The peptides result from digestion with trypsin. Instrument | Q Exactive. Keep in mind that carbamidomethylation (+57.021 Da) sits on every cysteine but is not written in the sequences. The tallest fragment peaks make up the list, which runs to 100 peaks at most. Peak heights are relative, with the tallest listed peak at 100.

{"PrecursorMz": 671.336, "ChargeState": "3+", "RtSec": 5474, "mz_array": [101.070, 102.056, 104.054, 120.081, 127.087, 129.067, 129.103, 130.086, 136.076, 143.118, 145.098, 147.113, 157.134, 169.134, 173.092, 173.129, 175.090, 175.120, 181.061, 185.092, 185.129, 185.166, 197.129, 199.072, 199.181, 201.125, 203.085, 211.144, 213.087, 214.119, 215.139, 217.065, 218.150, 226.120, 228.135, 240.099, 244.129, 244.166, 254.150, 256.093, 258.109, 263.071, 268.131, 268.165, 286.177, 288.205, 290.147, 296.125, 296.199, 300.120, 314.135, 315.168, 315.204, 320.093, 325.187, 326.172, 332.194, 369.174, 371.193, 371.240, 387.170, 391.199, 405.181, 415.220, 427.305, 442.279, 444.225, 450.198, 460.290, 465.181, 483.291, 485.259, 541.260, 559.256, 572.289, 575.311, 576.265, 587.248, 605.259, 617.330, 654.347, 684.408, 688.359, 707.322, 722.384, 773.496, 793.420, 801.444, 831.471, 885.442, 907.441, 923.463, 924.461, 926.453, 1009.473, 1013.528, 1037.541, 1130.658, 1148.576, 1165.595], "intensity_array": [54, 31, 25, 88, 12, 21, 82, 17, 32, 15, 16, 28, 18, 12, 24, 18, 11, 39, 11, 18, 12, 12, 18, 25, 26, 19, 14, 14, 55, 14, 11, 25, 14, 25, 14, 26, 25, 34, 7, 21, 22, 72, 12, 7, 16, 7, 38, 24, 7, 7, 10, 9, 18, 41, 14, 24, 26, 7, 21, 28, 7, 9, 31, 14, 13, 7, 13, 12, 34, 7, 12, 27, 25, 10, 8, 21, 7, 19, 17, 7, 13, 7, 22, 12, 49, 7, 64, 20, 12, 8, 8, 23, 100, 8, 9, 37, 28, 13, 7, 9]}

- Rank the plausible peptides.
  M(+15.99)DGITALEQIMAFDKNAK
Certainty: 99%

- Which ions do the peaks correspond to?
  924.461 -> y8, 120.081 -> immonium F, 129.103 -> y1-H2O, 263.071 -> b2, 793.420 -> y7, 101.070 -> immonium Q, 722.384 -> y6, 320.093 -> b3, 460.290 -> y4, 102.056 -> immonium E, 147.113 -> y1, 1037.541 -> y9, 332.194 -> y3, 104.054 -> immonium M, 541.260 -> b6-CH4SO, 199.072 -> b2-CH4SO, 575.311 -> y5, 256.093 -> b3-CH4SO, 371.193 -> internal LEQ, 201.125 -> y2-NH3, 587.248 -> b6-H2O, 130.086 -> y1-NH3, 605.259 -> b6, 286.177 -> internal ITA, 415.220 -> internal TALE, 218.150 -> y2, 654.347 -> b7-CH4SO, 444.225 -> internal QIMA, 1165.595 -> y10, 391.199 -> internal FDK, 315.168 -> y3-NH3, 907.441 -> y8-NH3, 268.165 -> internal ITA-H2O, 465.181 -> internal MAFD, 1148.576 -> y10-NH3, 369.174 -> b4-CH4SO, 442.279 -> y4-H2O
Probably co-isolated: YPLVSPDIIPDIAIVDDR, charge 3, m/z 671.03; its peaks: 175.120 -> y1, 290.147 -> y2, 617.330 -> y5, 688.359 -> y6, 801.444 -> y7, 1013.528 -> y9